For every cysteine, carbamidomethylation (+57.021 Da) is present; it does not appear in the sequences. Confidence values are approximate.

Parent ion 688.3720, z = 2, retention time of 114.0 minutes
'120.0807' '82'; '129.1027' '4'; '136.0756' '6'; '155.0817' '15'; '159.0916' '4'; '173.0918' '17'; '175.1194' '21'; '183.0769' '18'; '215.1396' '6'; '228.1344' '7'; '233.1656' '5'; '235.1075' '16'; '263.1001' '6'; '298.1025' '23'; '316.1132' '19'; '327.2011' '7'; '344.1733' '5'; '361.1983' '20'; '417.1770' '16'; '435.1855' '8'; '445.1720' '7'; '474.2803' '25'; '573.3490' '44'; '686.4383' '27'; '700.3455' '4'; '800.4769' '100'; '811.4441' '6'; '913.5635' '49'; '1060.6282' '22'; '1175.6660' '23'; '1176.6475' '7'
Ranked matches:
  EADFINIVIWR	confident, 99%
Theoretical neutral mass: 1374.7296 Da; Share of listed intensity explained: 88%; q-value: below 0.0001; Protein match: Single-stranded DNA-binding protein (ssb, Q8DSD8); Location: 45-55; Taxon: Streptococcus mutans
Explained peaks: 120.0807 Imm-F; 159.0916 Imm-W; 173.0918 a2; 175.1194 y1; 183.0769 b2-H2O; 228.1344 int. IN; 235.1075 int. DF-CO; 263.1001 int. DF; 298.1025 b3-H2O; 316.1132 b3; 327.2011 int. NIV; 344.1733 y2-NH3; 361.1983 y2; 445.1720 b4-H2O; 474.2803 y3; 573.3490 y4; 686.4383 y5; 800.4769 y6; 913.5635 y7; 1060.6282 y8; 1175.6660 y9

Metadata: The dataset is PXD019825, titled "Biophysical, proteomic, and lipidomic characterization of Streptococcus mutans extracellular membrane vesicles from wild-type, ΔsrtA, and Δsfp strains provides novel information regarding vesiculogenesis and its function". The sample analysed here came from Streptococcus mutans serotype C. Recorded for this sample: material: cytoplasmic membrane; medium: Terleckyj defined medium; genotype: sfp deletion. Digestion: trypsin. The instrument was Q Exactive HF.